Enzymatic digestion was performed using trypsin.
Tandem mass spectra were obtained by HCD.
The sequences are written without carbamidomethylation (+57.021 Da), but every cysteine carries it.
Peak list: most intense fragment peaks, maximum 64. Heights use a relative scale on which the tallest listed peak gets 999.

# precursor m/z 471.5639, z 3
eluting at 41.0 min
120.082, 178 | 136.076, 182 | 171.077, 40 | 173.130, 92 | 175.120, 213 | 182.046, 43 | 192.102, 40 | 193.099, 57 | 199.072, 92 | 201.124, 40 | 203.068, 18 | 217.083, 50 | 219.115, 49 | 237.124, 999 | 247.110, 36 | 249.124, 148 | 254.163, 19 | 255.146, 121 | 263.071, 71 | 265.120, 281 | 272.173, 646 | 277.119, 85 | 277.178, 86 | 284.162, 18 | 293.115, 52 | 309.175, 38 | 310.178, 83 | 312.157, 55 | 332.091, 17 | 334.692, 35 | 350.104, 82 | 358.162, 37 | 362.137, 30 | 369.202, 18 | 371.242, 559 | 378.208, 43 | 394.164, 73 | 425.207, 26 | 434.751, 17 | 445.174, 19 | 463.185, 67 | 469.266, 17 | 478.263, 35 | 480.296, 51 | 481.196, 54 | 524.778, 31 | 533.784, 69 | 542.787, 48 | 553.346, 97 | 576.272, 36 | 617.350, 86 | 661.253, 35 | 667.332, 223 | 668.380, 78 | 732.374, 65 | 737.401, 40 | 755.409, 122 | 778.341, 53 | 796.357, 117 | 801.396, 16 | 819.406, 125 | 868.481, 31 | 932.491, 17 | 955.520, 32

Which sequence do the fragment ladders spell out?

The precursor's neutral mass is 1411.670 Da, given m/z 471.5639 and charge 3+.

Start at 19.018 (water plus a proton) and follow the y series from the C-terminus:
y1 175.120: +156.102 = R
y2 272.173: +97.053 = P
y3 371.242: +99.069 = V
y5 617.350: +246.108 = possibly M(+15.99) + V
y6 732.374: +115.024 = D
y7 819.406: +87.032 = S
y8 932.491: +113.085 = L/I
Subtracting the last y ion from MH+: 480.19 = a gap that this step does not resolve

b ladder as read from the N-terminus, with a proton (1.007) as the base:
b2 265.120: +264.113 = possibly T + Y
b3 394.164: +129.044 = E
b4 481.196: +87.032 = S

Together the steps give [gap 264.113]ESLSD[gap 246.108]VPR, with each open stretch written as its mass. L stands for leucine or isoleucine, which have the same mass.

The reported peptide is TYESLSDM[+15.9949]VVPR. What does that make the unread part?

264.113: TY, 264.111 by calculation
246.108: M[+15.9949]V, 246.104 by calculation
Peptide mass: 1411.665 Da (calculated).

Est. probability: 99%
Identified fragments:
y1: 175.120
y2: 272.173
y3: 371.242
y5: 617.350
y5++: 309.175
y6: 732.374
y7: 819.406
y8: 932.491
b2: 265.120
b3: 394.164
b4: 481.196
y2-H2O: 254.163
y2-NH3: 255.146
y5-CH4SO: 553.346
y5-CH4SO++: 277.178
y6-CH4SO: 668.380
y7-CH4SO: 755.409
y7-H2O: 801.396
y9-CH4SO: 955.520
b2-H2O: 247.110
b4-H2O: 463.185
b5-H2O: 576.272
a2: 237.124
int. SL-CO: 173.130
int. ES-H2O: 199.072
int. SL: 201.124
int. SD: 203.068
int. ES: 217.083
int. DM[+15.9949]: 263.071
int. YE: 293.115
int. SDM[+15.9949]-H2O: 332.091
int. SDM[+15.9949]: 350.104
int. DM[+15.9949]V: 362.137
imm. Y: 136.076